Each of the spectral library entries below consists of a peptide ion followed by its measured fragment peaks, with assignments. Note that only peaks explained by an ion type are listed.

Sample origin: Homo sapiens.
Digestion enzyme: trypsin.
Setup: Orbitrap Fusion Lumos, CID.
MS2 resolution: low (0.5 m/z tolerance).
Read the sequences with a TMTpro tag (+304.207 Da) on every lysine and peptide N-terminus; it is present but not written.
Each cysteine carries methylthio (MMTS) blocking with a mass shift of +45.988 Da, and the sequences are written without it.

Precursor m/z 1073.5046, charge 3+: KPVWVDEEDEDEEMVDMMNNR
467.24 (22%) (b3++)
560.47 (19%) (b4++)
665.28 (61%) (y5+)
667.57 (44%) (b6++)
732.23 (17%) (b7++)
737.56 (26%) (b1+)
780.30 (37%) (y6+)
796.58 (27%) (b8++)
853.85 (69%) (b9++)
879.46 (30%) (y7+)
918.47 (28%) (b10++)
976.08 (91%) (b11++)
1010.33 (39%) (y8+)
1011.51 (21%) (y8+ isotope)
1040.34 (60%) (b12++)
1104.98 (60%) (b13++)
1139.47 (16%) (y9+)
1170.67 (73%) (b14++)
1268.54 (34%) (y10+)
1269.35 (19%) (y10+ isotope)
1277.73 (100%) (b16++)
1383.49 (30%) (y11+)
1512.52 (34%) (y12+)
1513.47 (13%) (y12+ isotope)
1627.59 (16%) (y13+)
Probability correct: 99%

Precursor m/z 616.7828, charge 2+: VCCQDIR
288.19 (67%) (y2+)
403.22 (2%) (y3+)
404.25 (4%) (b1+)
553.34 (3%) (b2+)
607.94 (13%) (p-H2O++)
829.28 (3%) (y6+)
945.30 (100%) (b5+)
946.29 (20%) (b5+ isotope)
1058.43 (2%) (b6+)
Probability correct: 85%

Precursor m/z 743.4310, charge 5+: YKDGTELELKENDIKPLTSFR
508.24 (50%) (b3++)
633.38 (71%) (y8++)
720.36 (30%) (y6+)
721.40 (12%) (y6+ isotope)
748.05 (9%) (y10++)
812.54 (25%) (y11++)
816.96 (100%) (b13+++)
900.41 (95%) (b2+ or y18+++)
1028.60 (12%) (y12++)
Probability correct: 99%

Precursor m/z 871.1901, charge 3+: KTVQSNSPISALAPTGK
451.42 (3%) (y1+)
508.41 (2%) (y2+)
677.51 (7%) (b7++)
688.42 (2%) (y4-H2O+)
706.43 (65%) (y4+)
707.43 (19%) (y4+ isotope)
777.46 (19%) (y5+)
778.44 (7%) (y5+ isotope)
782.65 (9%) (b9++)
826.36 (9%) (b10++)
838.61 (3%) (b2+)
852.68 (16%) (b11-H2O++)
861.67 (14%) (b11++)
890.52 (4%) (y6+)
891.48 (2%) (y6+ isotope)
918.31 (45%) (b12++)
953.75 (100%) (b13++)
1048.49 (2%) (y8+)
1258.73 (2%) (y10+)
1353.78 (2%) (b7+)
Probability correct: 99%

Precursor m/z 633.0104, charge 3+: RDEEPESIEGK
288.66 (16%) (b2++)
353.19 (20%) (b3++)
417.85 (56%) (b4++)
451.25 (23%) (y1+)
508.34 (79%) (y2+)
509.43 (31%) (y2+ isotope)
530.90 (52%) (b6++)
559.35 (11%) (b2-NH3+)
574.55 (37%) (b7++)
576.27 (35%) (b2+)
621.91 (22%) (b8-H2O++)
627.07 (19%) (p-H2O+++)
637.42 (31%) (y3+)
638.43 (9%) (y3+ isotope)
695.56 (100%) (b9++)
750.44 (13%) (y4+)
834.48 (22%) (b4+)
835.41 (12%) (b4+ isotope)
837.40 (16%) (y5+)
838.55 (11%) (y5+ isotope)
1063.62 (30%) (y7+)
1064.56 (9%) (y7+ isotope)
1260.53 (8%) (b8+)
Probability correct: 99%